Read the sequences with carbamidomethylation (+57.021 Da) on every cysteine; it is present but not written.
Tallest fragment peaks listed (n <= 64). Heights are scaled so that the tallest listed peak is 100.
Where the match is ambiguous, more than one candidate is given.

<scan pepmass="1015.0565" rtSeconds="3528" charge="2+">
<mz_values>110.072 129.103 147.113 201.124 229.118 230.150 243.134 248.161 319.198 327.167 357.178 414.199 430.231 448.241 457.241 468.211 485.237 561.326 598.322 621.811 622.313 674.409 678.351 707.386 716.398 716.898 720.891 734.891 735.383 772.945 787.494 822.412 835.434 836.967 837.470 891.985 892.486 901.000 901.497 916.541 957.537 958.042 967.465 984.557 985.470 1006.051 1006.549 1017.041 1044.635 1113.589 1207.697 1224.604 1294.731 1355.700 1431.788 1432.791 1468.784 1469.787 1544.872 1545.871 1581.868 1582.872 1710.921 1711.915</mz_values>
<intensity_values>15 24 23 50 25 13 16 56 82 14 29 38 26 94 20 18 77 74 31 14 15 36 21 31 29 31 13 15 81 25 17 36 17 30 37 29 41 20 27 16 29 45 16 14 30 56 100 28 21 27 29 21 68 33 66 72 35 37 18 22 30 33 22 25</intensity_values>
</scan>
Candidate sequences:
#1 DIQGALHSYKEIIIEATK 0.99
Modifications: none
Precursor mass error: +4.6 ppm
Backbone bonds with an ion: 17 of 17
Source protein: Exocyst complex component 8 (EXOC8, Q8IYI6)
Observed mass: 2028.098 Da
Labelled peaks: 110.072 -> imm. H, 129.103 -> y1-18, 147.113 -> y1, 201.124 -> a2, 229.118 -> b2, 230.150 -> y2-18, 243.134 -> internal EI, 248.161 -> y2, 319.198 -> y3, 357.178 -> b3, 414.199 -> b4, 430.231 -> y4-18, 448.241 -> y4, 457.241 -> a5, 468.211 -> b5-17, 485.237 -> b5, 561.326 -> y5, 598.322 -> b6, 621.811 -> b11^2, 622.313 -> b11^2+i, 674.409 -> y6, 678.351 -> b12^2, 707.386 -> y12-18^2, 716.398 -> y12^2, 716.898 -> y12^2+i, 734.891 -> b13^2, 735.383 -> b7, 772.945 -> y13^2, 787.494 -> y7, 822.412 -> b8, 836.967 -> y15^2, 837.470 -> y15^2+i, 891.985 -> y16-18^2, 892.486 -> y16-17^2, 901.000 -> y16^2, 901.497 -> y16^2+i, 916.541 -> y8, 957.537 -> y17^2, 958.042 -> y17^2+i, 967.465 -> b9-18, 985.470 -> b9, 1006.051 -> prec-18^2, 1006.549 -> prec-17^2, 1044.635 -> y9, 1207.697 -> y10, 1224.604 -> b11-18, 1294.731 -> y11, 1355.700 -> b12, 1431.788 -> y12, 1432.791 -> y12+i, 1468.784 -> b13, 1469.787 -> b13+i, 1544.872 -> y13, 1545.871 -> y13+i, 1581.868 -> b14, 1582.872 -> b14+i, 1710.921 -> b15, 1711.915 -> b15+i

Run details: Derived from Homo sapiens. Cleaved with trypsin. Fragmentation technique: HCD.